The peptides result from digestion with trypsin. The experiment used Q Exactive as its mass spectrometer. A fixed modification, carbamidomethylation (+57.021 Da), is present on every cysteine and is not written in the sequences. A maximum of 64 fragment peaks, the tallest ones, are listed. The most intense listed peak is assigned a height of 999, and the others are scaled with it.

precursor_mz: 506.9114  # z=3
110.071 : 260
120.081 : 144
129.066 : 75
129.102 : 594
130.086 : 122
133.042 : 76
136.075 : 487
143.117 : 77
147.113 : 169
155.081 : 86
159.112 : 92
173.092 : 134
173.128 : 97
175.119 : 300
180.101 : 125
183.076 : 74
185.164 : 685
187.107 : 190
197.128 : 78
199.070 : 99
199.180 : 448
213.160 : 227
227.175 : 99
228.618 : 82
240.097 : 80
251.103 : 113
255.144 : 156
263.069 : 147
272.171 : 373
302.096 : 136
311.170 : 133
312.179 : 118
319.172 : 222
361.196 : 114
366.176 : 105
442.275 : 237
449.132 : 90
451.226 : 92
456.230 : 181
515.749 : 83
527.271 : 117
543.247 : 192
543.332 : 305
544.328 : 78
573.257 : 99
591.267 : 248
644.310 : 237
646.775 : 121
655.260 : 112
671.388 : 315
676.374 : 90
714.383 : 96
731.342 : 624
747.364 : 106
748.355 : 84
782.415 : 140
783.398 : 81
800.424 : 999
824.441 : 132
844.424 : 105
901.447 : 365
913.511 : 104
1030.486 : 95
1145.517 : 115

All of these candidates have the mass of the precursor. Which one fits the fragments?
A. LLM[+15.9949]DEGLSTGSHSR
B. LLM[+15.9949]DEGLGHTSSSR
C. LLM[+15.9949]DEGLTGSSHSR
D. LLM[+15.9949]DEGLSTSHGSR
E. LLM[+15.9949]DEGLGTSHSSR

Option D.

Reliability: secure, 99%
Fragment matches: 110.071 H immonium, 175.119 y1, 199.180 a2, 227.175 b2, 228.618 y4++, 302.096 int. DEG, 319.172 y3, 366.176 y7++, 449.132 int. M[+15.9949]DEG, 451.226 y9++, 456.230 y4, 515.749 y10++, 573.257 y11++, 644.310 y6, 646.775 y12++, 731.342 y7, 844.424 y8, 901.447 y9, 1030.486 y10, 1145.517 y11